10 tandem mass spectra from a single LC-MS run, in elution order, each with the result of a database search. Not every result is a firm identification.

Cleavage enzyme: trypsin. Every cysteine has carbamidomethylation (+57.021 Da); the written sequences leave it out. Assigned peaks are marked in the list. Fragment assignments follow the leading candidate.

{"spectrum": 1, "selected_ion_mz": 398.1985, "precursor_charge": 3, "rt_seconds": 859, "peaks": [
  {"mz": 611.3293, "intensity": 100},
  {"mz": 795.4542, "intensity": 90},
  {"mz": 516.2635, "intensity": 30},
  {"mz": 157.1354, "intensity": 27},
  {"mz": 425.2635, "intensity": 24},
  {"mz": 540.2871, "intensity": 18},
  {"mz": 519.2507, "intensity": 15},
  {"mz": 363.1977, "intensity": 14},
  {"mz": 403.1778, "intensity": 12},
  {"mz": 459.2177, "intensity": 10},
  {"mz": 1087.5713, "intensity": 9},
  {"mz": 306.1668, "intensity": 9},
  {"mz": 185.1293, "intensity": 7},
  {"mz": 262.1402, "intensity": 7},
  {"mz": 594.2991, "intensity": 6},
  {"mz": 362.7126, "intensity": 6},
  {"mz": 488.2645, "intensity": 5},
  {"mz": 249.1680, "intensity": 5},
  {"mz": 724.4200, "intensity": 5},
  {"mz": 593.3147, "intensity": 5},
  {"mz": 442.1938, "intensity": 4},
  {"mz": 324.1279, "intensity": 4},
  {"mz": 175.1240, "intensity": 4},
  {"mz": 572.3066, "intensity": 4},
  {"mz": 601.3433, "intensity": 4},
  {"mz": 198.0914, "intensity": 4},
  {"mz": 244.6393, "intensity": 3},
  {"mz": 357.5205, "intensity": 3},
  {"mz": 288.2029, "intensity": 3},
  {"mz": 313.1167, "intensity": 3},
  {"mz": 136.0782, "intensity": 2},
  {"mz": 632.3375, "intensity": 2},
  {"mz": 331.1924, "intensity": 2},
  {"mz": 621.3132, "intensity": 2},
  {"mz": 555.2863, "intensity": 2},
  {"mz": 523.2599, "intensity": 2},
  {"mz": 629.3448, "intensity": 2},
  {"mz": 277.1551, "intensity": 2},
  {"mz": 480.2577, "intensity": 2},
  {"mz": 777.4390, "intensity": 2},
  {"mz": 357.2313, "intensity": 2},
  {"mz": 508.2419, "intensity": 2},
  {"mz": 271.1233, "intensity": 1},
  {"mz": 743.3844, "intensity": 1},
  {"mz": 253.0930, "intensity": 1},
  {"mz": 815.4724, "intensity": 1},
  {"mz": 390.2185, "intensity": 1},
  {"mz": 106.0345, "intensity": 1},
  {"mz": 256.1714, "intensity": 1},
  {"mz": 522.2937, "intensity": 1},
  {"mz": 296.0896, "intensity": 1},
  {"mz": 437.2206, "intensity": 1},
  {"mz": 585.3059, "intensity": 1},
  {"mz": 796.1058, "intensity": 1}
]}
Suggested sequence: not identified

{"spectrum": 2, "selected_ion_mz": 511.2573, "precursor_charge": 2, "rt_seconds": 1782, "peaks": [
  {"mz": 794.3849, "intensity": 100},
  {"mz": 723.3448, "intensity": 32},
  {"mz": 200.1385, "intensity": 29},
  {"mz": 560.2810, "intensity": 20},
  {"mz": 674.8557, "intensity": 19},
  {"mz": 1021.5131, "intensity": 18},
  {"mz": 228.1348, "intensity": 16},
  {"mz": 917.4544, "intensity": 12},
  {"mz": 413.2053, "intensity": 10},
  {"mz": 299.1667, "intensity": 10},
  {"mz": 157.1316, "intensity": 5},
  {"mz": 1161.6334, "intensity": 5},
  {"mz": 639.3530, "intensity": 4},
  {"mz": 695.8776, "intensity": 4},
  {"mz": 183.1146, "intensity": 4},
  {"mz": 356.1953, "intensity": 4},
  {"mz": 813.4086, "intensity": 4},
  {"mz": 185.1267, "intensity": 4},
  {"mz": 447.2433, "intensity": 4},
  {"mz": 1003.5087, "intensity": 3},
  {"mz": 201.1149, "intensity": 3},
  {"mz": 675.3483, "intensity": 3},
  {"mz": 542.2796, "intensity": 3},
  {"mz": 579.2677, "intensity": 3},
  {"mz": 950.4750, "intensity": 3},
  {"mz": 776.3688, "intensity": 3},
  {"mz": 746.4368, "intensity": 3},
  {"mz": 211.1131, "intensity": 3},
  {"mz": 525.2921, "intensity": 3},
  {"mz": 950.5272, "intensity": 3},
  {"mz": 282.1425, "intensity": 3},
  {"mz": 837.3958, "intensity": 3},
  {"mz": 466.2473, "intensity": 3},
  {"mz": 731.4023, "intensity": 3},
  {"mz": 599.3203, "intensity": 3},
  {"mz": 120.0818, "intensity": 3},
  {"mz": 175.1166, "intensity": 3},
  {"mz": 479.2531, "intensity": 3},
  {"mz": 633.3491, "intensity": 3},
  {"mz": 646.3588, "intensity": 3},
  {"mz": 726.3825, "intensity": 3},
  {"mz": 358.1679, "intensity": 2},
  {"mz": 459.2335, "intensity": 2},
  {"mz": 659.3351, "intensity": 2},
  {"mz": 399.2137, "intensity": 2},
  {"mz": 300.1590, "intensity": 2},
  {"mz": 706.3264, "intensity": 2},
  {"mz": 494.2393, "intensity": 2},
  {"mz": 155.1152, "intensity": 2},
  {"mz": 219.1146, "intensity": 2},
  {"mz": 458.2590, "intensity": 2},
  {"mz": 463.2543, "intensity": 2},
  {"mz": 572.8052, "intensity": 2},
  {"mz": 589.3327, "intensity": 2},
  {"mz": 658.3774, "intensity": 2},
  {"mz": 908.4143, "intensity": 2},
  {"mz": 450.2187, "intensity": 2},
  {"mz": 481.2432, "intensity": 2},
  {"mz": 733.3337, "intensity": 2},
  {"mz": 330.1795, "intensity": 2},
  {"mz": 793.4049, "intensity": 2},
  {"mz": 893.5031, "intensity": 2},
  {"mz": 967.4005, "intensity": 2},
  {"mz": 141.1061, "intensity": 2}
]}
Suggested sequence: no confident match

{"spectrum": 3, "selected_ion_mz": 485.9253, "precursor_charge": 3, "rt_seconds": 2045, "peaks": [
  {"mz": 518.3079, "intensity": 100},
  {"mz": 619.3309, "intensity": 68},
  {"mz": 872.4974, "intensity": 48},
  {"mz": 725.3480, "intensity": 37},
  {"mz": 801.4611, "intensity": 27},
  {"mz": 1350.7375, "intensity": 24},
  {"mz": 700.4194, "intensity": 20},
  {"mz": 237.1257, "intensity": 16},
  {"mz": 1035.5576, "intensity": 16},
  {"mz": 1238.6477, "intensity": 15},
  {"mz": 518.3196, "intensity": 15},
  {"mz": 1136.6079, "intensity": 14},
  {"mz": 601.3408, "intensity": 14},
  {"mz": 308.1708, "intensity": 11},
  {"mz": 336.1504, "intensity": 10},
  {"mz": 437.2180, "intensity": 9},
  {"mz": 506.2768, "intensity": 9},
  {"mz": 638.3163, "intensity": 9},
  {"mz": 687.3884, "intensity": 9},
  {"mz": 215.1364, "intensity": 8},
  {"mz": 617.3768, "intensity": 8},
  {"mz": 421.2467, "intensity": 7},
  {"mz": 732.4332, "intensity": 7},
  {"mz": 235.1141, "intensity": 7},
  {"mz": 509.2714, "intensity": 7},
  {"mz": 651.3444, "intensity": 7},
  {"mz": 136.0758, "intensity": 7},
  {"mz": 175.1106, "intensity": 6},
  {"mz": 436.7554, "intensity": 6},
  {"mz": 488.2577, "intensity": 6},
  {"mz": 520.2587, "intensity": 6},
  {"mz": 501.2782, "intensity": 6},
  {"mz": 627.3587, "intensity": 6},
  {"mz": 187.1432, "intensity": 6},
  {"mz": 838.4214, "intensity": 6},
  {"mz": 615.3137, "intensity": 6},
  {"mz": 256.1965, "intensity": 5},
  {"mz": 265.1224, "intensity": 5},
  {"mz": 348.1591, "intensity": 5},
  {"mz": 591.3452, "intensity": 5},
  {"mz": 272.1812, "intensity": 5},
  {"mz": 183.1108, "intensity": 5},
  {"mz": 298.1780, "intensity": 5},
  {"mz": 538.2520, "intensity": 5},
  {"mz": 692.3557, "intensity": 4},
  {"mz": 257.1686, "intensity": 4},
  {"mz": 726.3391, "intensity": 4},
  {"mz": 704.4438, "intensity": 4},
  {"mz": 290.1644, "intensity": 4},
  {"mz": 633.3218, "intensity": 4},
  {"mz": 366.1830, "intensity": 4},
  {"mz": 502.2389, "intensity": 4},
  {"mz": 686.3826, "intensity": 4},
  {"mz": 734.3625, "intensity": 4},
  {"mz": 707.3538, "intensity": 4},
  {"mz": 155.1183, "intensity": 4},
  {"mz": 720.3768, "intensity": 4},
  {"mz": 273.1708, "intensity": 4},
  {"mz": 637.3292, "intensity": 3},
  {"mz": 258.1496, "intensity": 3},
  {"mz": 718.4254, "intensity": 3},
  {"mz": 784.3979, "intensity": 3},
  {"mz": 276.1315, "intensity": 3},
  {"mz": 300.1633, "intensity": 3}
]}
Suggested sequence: unassigned

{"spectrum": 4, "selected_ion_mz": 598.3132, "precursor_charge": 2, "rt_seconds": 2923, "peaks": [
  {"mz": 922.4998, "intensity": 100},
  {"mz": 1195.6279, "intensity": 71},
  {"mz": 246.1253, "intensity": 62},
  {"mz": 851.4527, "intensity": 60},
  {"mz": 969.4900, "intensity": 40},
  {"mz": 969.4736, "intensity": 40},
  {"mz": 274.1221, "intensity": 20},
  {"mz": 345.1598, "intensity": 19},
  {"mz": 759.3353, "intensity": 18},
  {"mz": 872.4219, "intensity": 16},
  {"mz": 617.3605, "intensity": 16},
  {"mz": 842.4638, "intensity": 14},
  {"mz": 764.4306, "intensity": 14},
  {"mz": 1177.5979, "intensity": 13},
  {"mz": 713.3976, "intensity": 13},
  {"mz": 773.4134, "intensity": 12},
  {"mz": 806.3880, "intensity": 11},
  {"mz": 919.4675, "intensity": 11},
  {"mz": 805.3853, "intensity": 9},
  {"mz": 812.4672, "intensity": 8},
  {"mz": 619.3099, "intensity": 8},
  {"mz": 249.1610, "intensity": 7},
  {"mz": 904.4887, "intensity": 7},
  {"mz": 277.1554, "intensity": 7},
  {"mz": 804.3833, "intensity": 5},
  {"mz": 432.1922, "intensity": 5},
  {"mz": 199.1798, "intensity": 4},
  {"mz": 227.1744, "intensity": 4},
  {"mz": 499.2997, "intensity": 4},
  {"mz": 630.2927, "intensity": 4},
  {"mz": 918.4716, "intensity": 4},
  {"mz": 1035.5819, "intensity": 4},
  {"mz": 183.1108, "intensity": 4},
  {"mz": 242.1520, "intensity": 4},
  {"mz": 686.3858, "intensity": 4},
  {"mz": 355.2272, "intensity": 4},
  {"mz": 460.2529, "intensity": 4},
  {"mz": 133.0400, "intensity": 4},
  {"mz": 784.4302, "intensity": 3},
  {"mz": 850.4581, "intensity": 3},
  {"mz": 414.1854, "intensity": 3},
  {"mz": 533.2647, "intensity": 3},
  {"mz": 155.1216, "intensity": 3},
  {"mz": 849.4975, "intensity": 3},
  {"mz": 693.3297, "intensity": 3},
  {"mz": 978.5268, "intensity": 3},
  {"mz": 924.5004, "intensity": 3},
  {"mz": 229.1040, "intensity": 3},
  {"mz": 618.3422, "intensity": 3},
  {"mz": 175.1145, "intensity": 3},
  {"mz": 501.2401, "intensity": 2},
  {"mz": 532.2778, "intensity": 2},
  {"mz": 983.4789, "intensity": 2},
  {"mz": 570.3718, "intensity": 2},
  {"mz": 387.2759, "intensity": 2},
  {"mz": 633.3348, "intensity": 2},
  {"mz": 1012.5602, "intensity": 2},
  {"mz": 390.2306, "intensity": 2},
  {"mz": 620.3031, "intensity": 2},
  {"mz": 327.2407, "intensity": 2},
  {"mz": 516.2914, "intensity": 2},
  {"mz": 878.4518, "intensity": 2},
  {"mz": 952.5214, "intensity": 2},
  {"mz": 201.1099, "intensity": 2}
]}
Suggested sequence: unidentified

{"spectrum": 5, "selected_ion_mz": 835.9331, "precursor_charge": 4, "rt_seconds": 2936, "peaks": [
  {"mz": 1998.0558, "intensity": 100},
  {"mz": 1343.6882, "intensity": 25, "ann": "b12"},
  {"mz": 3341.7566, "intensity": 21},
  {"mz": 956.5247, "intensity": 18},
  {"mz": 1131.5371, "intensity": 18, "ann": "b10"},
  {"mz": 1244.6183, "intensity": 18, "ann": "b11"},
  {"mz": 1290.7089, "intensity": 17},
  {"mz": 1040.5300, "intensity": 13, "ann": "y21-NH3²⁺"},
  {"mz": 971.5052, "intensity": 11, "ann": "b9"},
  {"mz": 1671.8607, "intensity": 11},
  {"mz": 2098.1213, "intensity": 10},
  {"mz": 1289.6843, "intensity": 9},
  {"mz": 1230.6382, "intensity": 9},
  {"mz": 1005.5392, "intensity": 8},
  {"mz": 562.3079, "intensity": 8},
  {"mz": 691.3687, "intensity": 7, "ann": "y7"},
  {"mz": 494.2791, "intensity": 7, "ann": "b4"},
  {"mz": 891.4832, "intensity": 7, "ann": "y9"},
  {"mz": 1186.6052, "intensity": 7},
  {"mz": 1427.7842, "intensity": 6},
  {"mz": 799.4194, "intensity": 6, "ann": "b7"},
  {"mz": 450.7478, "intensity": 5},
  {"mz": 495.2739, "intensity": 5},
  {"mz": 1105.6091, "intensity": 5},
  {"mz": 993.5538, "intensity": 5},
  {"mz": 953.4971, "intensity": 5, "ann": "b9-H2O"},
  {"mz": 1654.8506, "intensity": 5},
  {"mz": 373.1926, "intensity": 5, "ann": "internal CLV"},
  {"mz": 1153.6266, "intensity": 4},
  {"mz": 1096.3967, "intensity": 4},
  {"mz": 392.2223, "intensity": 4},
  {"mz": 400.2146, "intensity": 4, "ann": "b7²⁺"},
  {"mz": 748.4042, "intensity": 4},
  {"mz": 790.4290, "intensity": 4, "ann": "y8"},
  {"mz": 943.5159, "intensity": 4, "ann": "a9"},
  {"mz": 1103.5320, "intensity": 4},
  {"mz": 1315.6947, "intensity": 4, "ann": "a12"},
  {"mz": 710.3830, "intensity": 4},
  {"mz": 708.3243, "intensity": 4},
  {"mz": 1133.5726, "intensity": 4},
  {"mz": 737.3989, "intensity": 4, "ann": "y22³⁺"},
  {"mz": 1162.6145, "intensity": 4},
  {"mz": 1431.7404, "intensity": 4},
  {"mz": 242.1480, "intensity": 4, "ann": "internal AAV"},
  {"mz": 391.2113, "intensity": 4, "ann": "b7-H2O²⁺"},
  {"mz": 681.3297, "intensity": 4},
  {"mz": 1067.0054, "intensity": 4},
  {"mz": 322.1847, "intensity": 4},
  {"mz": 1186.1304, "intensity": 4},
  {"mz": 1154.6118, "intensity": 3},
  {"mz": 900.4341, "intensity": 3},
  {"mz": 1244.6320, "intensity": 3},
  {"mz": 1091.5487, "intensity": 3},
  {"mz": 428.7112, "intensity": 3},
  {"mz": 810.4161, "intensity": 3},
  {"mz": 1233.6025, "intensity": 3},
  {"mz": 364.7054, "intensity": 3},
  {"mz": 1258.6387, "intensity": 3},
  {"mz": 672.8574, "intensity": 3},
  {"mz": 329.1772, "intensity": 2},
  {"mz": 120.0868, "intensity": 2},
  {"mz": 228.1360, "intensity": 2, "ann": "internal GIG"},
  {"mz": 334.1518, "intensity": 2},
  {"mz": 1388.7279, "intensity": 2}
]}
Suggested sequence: RISHFSATACLVPICSLHGAAVTTVEGIGSTK
Estimated probability: 90%
Next best: none
Formula: C144H238N42O45S2
Bond coverage: 9 of 31

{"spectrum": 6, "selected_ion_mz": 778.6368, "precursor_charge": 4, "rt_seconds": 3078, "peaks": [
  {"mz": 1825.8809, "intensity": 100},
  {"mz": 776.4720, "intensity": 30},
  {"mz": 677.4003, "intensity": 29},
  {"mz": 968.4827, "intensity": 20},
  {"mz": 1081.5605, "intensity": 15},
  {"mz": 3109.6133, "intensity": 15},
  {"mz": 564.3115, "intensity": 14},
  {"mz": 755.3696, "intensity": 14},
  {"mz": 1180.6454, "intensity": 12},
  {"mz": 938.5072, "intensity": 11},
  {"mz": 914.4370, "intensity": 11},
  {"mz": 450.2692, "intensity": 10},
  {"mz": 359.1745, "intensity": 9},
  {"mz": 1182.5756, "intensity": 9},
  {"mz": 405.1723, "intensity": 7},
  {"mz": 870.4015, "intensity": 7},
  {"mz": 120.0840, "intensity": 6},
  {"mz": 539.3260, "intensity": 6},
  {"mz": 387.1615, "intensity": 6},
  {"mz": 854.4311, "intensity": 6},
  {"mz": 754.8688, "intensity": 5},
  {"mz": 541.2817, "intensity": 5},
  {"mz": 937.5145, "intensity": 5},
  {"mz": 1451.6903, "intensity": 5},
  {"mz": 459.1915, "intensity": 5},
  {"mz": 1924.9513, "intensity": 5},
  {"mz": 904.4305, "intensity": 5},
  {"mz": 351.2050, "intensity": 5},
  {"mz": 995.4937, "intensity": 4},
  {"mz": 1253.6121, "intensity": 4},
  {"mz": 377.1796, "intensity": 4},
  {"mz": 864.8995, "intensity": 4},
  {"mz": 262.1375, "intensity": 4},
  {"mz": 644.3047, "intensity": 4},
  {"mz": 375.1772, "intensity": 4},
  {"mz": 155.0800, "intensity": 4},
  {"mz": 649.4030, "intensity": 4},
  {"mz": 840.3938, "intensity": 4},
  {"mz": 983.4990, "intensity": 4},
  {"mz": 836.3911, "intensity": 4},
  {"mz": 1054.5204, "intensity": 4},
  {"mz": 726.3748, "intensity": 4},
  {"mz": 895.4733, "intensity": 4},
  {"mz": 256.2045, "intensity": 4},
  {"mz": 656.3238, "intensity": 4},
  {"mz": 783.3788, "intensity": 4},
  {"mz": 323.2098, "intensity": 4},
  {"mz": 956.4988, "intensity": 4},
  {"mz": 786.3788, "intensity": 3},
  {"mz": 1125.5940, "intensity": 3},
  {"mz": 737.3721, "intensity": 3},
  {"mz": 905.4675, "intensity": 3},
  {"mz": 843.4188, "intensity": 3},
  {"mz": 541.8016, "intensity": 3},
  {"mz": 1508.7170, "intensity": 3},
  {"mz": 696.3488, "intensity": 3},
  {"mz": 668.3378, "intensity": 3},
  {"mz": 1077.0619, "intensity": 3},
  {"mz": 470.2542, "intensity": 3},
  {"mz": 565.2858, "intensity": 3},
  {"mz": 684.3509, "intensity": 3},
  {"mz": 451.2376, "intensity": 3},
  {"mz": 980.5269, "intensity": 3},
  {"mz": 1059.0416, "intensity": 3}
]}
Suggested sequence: unknown

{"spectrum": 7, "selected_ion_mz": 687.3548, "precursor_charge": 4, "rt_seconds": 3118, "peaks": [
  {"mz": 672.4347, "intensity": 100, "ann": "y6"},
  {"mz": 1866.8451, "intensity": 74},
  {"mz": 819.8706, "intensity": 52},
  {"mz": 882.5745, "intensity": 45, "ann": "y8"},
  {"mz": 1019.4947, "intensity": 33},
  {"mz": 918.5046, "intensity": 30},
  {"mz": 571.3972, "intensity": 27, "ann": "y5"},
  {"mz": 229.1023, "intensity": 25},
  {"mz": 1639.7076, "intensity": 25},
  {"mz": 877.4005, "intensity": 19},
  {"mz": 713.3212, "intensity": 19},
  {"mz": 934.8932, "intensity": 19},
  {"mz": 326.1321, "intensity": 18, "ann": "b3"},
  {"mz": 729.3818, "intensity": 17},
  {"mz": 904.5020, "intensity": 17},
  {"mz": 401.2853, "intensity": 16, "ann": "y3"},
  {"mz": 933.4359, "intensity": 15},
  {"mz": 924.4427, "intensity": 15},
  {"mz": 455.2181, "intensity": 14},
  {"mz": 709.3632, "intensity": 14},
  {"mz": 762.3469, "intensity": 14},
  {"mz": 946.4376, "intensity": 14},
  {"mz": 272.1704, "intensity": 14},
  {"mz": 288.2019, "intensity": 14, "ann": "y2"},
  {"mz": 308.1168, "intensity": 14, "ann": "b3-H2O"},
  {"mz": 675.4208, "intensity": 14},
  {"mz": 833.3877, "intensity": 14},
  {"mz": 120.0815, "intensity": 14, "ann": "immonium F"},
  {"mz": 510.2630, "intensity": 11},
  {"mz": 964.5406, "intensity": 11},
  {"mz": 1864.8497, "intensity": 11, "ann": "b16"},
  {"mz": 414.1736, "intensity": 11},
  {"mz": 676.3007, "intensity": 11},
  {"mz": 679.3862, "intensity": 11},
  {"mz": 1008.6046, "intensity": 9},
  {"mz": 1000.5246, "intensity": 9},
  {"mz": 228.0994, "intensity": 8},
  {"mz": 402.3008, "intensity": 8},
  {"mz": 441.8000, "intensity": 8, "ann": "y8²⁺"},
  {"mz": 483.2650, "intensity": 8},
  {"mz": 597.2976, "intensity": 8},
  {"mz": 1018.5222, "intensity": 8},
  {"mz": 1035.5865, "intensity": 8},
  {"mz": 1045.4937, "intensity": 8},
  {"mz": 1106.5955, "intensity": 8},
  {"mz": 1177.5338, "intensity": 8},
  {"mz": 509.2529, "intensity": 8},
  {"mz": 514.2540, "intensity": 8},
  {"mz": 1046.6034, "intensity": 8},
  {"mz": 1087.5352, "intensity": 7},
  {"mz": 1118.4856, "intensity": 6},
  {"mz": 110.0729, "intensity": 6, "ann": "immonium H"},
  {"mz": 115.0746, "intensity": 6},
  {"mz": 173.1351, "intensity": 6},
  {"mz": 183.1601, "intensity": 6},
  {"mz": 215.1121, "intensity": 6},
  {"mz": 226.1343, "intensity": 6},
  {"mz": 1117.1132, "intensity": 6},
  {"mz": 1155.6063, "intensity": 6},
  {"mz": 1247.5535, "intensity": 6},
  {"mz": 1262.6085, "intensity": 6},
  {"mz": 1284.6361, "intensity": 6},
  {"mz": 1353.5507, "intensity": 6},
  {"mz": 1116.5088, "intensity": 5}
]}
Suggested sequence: GMHPNKEEHESFVDINPLTGIILR
Estimated probability: 90%
Next best: none
Formula: C121H192N34O37S
Bond coverage: 6 of 23

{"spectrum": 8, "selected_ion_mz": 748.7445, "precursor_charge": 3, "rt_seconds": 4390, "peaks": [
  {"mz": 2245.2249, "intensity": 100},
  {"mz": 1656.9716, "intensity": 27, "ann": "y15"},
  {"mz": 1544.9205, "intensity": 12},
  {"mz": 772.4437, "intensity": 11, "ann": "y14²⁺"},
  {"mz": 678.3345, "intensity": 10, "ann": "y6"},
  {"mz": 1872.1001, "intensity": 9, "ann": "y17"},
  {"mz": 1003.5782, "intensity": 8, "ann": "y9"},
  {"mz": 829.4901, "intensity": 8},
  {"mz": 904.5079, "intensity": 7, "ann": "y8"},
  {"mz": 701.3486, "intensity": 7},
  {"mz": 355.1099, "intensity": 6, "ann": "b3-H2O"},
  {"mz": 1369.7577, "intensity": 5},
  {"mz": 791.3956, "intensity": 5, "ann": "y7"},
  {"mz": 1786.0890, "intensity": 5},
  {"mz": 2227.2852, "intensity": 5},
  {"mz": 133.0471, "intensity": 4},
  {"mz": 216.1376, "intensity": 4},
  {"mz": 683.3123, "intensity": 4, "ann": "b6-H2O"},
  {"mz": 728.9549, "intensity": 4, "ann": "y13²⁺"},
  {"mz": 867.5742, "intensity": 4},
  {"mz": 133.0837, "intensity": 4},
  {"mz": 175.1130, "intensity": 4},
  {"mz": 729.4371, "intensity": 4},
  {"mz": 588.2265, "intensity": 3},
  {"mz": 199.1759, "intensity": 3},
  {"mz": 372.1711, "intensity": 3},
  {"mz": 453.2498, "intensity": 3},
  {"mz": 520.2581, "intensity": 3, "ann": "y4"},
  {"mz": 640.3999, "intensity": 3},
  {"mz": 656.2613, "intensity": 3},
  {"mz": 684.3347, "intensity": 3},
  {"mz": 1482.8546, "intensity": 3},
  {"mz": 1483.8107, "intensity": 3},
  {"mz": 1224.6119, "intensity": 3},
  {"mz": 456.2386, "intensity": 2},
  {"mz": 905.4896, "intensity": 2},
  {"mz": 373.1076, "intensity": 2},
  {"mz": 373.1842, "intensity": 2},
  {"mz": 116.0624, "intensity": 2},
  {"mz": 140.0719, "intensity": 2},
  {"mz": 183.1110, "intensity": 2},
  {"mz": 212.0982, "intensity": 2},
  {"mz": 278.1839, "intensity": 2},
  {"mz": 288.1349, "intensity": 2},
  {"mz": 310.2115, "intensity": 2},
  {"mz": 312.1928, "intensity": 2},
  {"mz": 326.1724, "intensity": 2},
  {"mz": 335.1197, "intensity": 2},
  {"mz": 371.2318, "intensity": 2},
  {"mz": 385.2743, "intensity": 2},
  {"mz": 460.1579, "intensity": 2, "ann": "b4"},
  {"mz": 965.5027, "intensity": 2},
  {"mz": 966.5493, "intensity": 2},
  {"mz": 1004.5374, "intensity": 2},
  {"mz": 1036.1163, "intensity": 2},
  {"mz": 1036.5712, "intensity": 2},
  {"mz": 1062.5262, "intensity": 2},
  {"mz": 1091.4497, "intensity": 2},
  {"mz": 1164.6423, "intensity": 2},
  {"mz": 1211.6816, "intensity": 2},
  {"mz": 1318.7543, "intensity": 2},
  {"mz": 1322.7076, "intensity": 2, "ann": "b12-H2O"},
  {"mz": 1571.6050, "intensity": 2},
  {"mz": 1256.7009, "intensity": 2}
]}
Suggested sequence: (pyro)-QTCSKLSALLRVLIGTMVDR
Estimated probability: 90%
Next best: none
Formula: C96H170N28O29S2
Bond coverage: 10 of 19

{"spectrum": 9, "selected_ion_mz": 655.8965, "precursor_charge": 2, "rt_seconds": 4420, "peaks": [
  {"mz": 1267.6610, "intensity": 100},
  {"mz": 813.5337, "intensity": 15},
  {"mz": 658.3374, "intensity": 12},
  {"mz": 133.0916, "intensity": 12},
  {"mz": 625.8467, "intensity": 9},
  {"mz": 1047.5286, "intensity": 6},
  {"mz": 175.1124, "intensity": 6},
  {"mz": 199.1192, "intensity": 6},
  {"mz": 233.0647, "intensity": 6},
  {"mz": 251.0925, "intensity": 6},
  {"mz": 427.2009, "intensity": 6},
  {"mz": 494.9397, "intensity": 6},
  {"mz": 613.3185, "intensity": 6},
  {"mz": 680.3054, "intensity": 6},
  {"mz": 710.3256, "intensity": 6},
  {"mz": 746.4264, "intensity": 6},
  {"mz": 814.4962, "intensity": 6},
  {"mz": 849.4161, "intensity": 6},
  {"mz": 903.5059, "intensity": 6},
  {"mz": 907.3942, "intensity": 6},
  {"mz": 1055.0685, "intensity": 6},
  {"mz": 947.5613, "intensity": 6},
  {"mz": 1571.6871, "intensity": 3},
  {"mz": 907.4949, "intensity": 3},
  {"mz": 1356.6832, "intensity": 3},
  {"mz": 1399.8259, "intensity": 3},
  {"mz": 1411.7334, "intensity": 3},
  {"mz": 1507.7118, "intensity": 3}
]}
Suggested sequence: unassigned

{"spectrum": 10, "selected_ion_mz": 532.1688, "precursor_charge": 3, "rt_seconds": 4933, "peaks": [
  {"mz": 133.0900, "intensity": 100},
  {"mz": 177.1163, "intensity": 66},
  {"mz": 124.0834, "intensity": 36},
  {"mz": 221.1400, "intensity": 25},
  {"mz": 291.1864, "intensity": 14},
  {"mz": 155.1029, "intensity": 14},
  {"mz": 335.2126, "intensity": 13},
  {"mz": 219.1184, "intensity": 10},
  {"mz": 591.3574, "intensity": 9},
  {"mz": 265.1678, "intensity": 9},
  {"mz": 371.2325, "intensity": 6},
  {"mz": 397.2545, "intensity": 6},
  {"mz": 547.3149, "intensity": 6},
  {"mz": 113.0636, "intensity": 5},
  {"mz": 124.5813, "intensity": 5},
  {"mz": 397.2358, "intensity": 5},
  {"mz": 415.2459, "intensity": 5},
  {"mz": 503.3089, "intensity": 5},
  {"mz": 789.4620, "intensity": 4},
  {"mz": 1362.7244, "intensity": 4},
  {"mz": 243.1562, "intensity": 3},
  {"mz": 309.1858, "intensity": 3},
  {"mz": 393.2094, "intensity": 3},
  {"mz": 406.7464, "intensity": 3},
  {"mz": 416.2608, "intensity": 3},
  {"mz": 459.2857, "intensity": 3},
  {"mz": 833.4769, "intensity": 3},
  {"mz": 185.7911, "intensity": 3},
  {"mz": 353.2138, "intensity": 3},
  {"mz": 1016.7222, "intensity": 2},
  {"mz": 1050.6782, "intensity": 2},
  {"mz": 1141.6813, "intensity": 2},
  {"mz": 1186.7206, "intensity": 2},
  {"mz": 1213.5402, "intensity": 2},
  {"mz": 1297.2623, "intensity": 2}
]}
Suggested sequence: not identified